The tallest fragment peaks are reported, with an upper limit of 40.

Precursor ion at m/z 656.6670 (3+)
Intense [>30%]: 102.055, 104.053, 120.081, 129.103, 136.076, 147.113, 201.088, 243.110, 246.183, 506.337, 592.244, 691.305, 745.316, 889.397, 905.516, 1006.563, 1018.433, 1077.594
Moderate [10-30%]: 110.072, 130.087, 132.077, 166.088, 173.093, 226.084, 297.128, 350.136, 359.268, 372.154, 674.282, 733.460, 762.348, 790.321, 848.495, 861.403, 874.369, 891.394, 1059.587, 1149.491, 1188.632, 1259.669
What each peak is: y1 at 147.11; y2 at 246.18; y3 at 359.27; y4 at 506.34; y6 at 733.46; y7 at 848.50; y8 at 905.52; y9 at 1006.56; y10 at 1077.59; b2 at 243.11; b3 at 372.15; b5 at 592.24; b6 at 691.31; b7 at 762.35; b8 at 891.39; y1-H2O at 129.10; y1-NH3 at 130.09; y10-H2O at 1059.59; y11-H2O at 1188.63; y12-H2O at 1259.67; b2-NH3 at 226.08; b6-NH3 at 674.28; b7-NH3 at 745.32; b8-NH3 at 874.37; int(AT) at 173.09; int(AE) at 201.09; int(EGY) at 350.14; imm E at 102.06; imm F at 120.08; imm Y at 136.08
Call: NQEGYVAEATGDNIFIVK
Conf.: 0.99
Other candidates: none found
Formula: C87H134N22O30 | Precursor error: +7.9 ppm | Explained intensity: 78% | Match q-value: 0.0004 | Residues whose order the peaks leave open: N1-Q2, G4-Y5, N13-I14

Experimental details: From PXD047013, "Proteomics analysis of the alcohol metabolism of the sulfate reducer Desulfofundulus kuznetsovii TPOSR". The sample derives from Desulfofundulus sp. TPOSR. Recorded for this sample: strain: TPOSR (DSM 110707); genome: GCF_011393055.1; material: cells; treatment: methanol (20 mM) as electron donor; time: mid-exponential phase. Proteins were digested with trypsin. The instrument in this experiment was Orbitrap Exploris 480; ions were fragmented by HCD.